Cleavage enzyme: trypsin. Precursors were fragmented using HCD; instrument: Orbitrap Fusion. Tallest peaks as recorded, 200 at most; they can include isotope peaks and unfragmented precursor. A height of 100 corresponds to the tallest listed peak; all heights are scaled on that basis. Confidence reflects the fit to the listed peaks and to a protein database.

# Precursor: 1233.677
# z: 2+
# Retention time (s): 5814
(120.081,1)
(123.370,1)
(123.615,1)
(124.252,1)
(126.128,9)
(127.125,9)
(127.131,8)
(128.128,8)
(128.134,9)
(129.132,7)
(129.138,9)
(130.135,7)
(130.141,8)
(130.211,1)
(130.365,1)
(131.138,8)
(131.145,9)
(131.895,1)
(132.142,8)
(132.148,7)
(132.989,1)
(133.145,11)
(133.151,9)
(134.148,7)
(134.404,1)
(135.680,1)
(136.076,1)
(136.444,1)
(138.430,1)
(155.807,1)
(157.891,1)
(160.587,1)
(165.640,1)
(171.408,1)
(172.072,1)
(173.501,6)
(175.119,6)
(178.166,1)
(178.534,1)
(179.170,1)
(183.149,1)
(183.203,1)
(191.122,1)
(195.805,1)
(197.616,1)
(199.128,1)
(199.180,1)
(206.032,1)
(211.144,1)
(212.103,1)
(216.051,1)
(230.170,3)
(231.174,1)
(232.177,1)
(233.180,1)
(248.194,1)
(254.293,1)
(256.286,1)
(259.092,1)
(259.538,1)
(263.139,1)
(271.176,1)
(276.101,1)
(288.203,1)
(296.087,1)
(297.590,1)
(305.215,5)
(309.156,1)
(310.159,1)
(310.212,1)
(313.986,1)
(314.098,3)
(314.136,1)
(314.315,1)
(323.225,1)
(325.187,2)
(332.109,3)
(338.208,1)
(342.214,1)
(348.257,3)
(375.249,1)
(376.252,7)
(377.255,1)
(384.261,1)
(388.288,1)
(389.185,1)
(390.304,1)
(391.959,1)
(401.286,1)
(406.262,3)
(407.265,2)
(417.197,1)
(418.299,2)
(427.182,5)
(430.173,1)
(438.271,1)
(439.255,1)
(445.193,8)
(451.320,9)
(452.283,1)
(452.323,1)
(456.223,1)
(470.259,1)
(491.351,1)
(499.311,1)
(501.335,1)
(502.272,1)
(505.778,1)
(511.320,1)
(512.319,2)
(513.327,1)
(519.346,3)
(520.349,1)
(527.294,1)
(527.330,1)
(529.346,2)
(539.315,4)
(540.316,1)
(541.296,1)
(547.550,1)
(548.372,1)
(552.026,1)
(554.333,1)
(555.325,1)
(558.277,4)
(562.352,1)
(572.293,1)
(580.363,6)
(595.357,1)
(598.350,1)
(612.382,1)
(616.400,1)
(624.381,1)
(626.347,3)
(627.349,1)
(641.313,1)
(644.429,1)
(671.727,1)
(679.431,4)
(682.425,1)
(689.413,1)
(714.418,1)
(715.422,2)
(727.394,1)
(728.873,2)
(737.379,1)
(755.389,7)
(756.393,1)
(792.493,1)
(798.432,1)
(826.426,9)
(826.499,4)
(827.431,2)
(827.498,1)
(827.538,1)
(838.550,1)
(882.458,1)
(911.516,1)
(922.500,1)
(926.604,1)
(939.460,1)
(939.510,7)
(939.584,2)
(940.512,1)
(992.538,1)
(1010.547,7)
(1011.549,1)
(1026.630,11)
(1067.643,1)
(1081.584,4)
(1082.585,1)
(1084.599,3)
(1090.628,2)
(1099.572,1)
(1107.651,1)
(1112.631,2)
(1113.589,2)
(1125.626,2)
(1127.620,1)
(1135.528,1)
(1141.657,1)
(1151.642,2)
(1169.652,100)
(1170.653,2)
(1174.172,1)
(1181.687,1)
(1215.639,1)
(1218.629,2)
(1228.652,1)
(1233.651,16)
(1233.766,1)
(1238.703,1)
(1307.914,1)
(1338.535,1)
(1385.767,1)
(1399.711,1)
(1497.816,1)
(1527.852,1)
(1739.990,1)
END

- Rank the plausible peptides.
  1. [+304.2071]-AYSEALAAFGNGALFVEK[+304.2071] (firm)

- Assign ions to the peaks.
  120.081: imm(F)
126.128: reporter
127.125: reporter
127.131: reporter
128.128: reporter
128.134: reporter
129.132: reporter
129.138: reporter
130.135: reporter
130.141: reporter
131.138: reporter
131.145: reporter
132.142: reporter
132.148: reporter
133.145: reporter
133.151: reporter
134.148: reporter
136.076: imm(Y)
305.215: tag ion
348.257: a(1)
376.252: b(1)
377.255: b(1) 13C
451.320: y(1)
452.323: y(1) 13C
511.320: a(2)
539.315: b(2)
540.316: b(2) 13C
562.352: y(2)-H2O
580.363: y(2)
598.350: a(3)
626.347: b(3)
627.349: b(3) 13C
679.431: y(3)
727.394: a(4)
737.379: b(4)-H2O
755.389: b(4)
756.393: b(4) 13C
798.432: a(5)
826.426: b(5)
826.499: y(4)
827.431: b(5) 13C
827.498: y(4) 13C
911.516: a(6)
939.510: b(6)
939.584: y(5)
940.512: b(6) 13C
992.538: b(7)-H2O
1010.547: b(7)
1011.549: b(7) 13C
1067.643: y(7)
1081.584: b(8)
1082.585: b(8) 13C
1181.687: y(8)
1228.652: b(9)
1238.703: y(9)
1385.767: y(10)
1399.711: b(11)
1527.852: y(12)